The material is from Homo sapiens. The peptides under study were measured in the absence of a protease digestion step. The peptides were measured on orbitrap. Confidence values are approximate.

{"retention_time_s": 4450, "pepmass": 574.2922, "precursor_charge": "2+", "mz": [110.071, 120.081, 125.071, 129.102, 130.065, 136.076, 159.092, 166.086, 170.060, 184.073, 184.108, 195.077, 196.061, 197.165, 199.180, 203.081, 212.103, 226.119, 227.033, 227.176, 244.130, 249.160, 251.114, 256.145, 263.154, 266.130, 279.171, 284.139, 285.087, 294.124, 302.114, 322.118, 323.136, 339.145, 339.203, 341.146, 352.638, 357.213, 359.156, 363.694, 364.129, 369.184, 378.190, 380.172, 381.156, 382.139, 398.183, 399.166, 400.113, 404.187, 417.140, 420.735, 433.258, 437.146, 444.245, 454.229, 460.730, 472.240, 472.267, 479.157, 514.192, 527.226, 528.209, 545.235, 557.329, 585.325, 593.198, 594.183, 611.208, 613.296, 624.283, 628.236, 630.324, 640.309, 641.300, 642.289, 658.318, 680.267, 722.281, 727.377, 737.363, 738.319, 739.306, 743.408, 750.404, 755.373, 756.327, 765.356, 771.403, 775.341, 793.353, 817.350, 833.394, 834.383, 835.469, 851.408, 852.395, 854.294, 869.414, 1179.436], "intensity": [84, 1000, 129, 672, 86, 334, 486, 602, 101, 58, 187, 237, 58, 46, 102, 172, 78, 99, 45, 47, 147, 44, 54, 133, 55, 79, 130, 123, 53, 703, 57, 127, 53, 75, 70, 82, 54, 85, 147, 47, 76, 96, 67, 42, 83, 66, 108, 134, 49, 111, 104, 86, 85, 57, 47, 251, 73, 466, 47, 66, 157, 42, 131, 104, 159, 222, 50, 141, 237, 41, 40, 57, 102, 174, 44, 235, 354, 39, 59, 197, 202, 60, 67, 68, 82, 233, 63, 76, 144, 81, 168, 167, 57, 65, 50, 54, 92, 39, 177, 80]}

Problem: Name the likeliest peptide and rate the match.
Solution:
- NPWDDKLIF | very high, 99%

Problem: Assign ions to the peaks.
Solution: 166.086 -> y1, 279.171 -> y2, 750.404 -> y6, 212.103 -> b2, 398.183 -> b3, 628.236 -> b5, 756.327 -> b6, 869.414 -> b7, 195.077 -> b2-NH3, 380.172 -> b3-H2O, 381.156 -> b3-NH3, 611.208 -> b5-NH3, 738.319 -> b6-H2O, 739.306 -> b6-NH3, 851.408 -> b7-H2O, 852.395 -> b7-NH3, 184.108 -> a2, 357.213 -> internal-DKL, 359.156 -> internal-DDK, 399.166 -> internal-PWD, 417.140 -> internal-WDD, 472.240 -> internal-DDKL, 514.192 -> internal-PWDD, 545.235 -> internal-WDDK, 642.289 -> internal-PWDDK, 755.373 -> internal-PWDDKL, 120.081 -> immonium F, 159.092 -> immonium W

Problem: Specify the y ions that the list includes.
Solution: y1, y2 and y6.

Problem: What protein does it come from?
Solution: Mitotic checkpoint serine/threonine-protein kinase BUB1 (BUB1, O43683), residues 740 to 748.